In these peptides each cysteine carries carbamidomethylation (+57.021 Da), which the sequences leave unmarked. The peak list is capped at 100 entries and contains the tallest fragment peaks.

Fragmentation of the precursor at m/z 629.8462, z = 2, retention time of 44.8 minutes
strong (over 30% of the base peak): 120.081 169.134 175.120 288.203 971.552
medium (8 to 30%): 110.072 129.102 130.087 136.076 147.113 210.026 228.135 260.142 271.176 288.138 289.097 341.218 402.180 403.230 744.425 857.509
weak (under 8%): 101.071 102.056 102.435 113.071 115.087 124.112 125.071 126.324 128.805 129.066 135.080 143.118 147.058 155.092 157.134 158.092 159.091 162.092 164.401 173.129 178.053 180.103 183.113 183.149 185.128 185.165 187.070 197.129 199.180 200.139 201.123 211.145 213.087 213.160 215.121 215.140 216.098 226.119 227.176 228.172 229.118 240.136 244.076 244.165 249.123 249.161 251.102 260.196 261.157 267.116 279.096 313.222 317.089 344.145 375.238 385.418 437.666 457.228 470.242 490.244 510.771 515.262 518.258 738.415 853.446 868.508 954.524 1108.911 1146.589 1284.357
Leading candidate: [Carbamyl]-LMNLLIDDIR
Estimated probability: 0.99
Modifications: carbamylation on the N-terminus | Elemental formula: C54H95N15O17S | Calculated mass: 1257.6751 Da | Matched intensity: 56% | Backbone bonds with an ion: 7 of 9 | Protein's organism: Homo sapiens | Measured neutral mass: 1257.678 Da | Order not fixed by the main ion series: L1-M2
Fragment ions: a1 (129.10), y1-NH3 (158.09), y1 (175.12), internal LL-CO (199.18), internal NL-CO (200.14), internal ID-CO (201.12), internal LL (227.18), internal NL (228.14), internal ID (229.12), a2 (260.14), y2-NH3 (271.18), b2 (288.14), y2 (288.20), internal NLL (341.22), internal IDD (344.15), b3 (402.18), y3 (403.23), internal LIDD (457.23), b4 (515.26), y4 (518.26), y6 (744.43), y7 (857.51), y8-NH3 (954.52), y8 (971.55)

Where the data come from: Taxon: Homo sapiens. Sample conditions: material: ejaculated spermatozoa. Proteins were cut into peptides with trypsin. Fragmentation method: HCD.